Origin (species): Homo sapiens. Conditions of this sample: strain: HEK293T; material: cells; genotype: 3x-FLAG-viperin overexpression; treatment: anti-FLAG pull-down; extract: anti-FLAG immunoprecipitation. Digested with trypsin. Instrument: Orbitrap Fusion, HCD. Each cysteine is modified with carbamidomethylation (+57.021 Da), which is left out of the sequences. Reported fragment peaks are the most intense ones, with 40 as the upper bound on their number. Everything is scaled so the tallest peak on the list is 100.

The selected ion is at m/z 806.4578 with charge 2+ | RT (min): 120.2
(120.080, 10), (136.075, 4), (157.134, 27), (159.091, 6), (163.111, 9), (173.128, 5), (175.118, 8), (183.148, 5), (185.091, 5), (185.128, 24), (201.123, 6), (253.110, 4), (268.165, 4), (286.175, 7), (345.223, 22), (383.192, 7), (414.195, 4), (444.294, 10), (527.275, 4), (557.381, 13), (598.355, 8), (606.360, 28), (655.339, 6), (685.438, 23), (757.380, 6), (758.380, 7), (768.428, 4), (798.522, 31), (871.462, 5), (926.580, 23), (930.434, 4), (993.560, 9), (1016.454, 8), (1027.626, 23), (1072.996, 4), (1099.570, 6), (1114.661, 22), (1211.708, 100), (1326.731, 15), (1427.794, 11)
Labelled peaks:
ion	m/z
a2+	157.134
y1+	175.118
internal PS	185.091
b2+	185.128
b3-H2O+	268.165
b3+	286.175
y3+	345.223
b4-H2O+	383.192
y4+	444.294
y5+	557.381
y11++	606.360
internal PSTQLQ	655.339
y6+	685.438
y7+	798.522
y8+	926.580
y9+	1027.626
y10+	1114.661
y11+	1211.708
y12+	1326.731
y13+	1427.794
Putative IDs:
1. ALTDPSTQLQLVGIR	0.99
Mods: none
Formula: C70H122N20O23
Calculated mass: 1610.8992 Da
Error: +1.2 ppm
Intensity explained: 78%
Cleavages seen: 12 of 14
Protein: MMS19 nucleotide excision repair protein homolog (MMS19, Q96T76)
Organism: Homo sapiens
Residues whose order the peaks leave open: A1-L2, G13-I14